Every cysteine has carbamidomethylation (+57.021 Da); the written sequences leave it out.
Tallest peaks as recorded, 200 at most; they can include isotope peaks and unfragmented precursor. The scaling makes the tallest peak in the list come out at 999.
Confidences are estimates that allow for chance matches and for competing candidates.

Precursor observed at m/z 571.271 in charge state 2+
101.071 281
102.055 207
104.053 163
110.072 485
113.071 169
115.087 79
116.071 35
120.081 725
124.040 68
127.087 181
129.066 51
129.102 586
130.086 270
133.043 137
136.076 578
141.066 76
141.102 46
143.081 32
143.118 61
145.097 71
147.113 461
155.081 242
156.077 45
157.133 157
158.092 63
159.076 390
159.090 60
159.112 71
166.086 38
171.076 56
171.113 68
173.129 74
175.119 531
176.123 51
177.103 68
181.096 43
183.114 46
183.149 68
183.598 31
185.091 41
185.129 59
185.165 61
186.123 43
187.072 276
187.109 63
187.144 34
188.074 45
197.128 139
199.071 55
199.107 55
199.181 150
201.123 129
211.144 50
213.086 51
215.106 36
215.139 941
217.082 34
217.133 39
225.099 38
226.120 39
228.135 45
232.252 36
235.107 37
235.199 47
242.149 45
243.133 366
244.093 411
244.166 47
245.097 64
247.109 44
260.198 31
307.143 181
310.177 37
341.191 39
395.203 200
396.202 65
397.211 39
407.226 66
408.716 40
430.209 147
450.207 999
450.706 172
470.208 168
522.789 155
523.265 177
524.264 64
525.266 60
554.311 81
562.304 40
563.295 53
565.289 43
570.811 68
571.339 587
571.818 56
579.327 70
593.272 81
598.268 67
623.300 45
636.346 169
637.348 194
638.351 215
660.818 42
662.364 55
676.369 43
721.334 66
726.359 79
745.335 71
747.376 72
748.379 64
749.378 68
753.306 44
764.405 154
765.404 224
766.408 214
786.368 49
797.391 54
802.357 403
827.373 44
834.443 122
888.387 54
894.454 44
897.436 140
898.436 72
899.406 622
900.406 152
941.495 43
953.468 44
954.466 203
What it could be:
1) LEPGFQYCK, near certain, 99%
Share of listed intensity explained: 43%
Backbone bonds with an ion: 7 of 8
Source protein: Tetratricopeptide repeat protein 21B (TTC21B, Q7Z4L5)
Measured neutral mass: 1140.527 Da
Order not fixed by the main ion series: L1-E2
Fragment ions: 101.071 (imm. Q); 102.055 (imm. E); 120.081 (imm. F); 129.102 (y1-H2O); 130.086 (y1-NH3); 133.043 (imm. C(cam)); 136.076 (imm. Y); 147.113 (y1); 215.139 (a2); 243.133 (b2); 307.143 (y2); 397.211 (b4); 430.209 (int PGFQ); 450.207 (y7++); 450.706 (y7++ isotope); 470.208 (y3); 593.272 (int PGFQY); 598.268 (y4); 745.335 (y5); 753.306 (int PGFQYC); 802.357 (y6); 899.406 (y7); 900.406 (y7 isotope)
Looks chimeric with: DAGMQLQGYR, 2+, precursor 569.77. Ions: 175.119 (y1); 187.072 (b2); 244.093 (b3); 395.203 (y3); 523.265 (y4); 636.346 (y5); 764.405 (y6)

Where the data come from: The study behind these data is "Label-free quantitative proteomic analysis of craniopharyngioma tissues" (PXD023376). Sample species: Homo sapiens. Peptides were produced with trypsin as the protease. Instrument used: Q Exactive Plus. Fragmentation used: HCD.